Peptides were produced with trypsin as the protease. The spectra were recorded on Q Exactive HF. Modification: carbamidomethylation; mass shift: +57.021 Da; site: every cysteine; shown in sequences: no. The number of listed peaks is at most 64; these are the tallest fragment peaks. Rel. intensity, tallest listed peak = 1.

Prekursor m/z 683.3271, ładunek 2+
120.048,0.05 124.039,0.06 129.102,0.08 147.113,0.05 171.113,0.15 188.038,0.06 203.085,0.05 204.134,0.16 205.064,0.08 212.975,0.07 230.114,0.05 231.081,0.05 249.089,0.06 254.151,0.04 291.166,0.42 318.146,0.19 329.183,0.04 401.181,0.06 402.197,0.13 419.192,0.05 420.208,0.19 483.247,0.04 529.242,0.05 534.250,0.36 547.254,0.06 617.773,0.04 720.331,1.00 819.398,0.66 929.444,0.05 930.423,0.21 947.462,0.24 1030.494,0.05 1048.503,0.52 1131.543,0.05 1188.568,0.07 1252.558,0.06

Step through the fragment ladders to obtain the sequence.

The precursor has m/z 683.3271 and charge 2+, which gives a neutral mass of 1364.640 Da.

Start at 19.018 (water plus a proton) and follow the y series from the C-terminus:
y1 147.113: +128.095 = K
y2 204.134: +57.021 = G
y3 291.166: +87.032 = S
y4 420.208: +129.042 = E
y5 534.250: +114.042 = N
y6 720.331: +186.081 = W
y7 819.398: +99.067 = V
y8 947.462: +128.064 = Q
y9 1048.503: +101.041 = T
y11 1252.558: +204.055 = a gap (could be G + M(+15.99), in either order)
Step from the final y ion to the whole peptide (MH+): 113.09 = L/I

b-ion series, N-terminus onward, starting at 1.007 (a proton):
b2 171.113: +170.106 = a gap (could be A + V, or G + L/I, in either order)
b3 318.146: +147.033 = M(+15.99)
b4 419.192: +101.046 = T
b5 547.254: +128.062 = Q

From b 171.113, y 1252.558 and the neutral mass: 57.02 = G

For the matched peptide, LGM[Oxidation]TQVWNESGK, the calculated mass is 1364.639 Da. The mass differences alone cannot distinguish L from I.

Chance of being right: 99%
Fragment matches: 129.102 y1-H2O | 147.113 y1 | 171.113 b2 | 204.134 y2 | 205.064 internal GM[Oxidation] | 230.114 internal TQ | 231.081 internal M[Oxidation]T-H2O | 249.089 internal M[Oxidation]T | 254.151 b3-CH4SO | 291.166 y3 | 318.146 b3 | 329.183 internal TQV | 401.181 b4-H2O | 402.197 y4-H2O | 419.192 b4 | 420.208 y4 | 529.242 b5-H2O | 534.250 y5 | 547.254 b5 | 617.773 y11-H2O^2 | 720.331 y6 | 819.398 y7 | 929.444 y8-H2O | 930.423 y8-NH3 | 947.462 y8 | 1030.494 y9-H2O | 1048.503 y9 | 1131.543 y10-CH4SO | 1188.568 y11-CH4SO | 1252.558 y11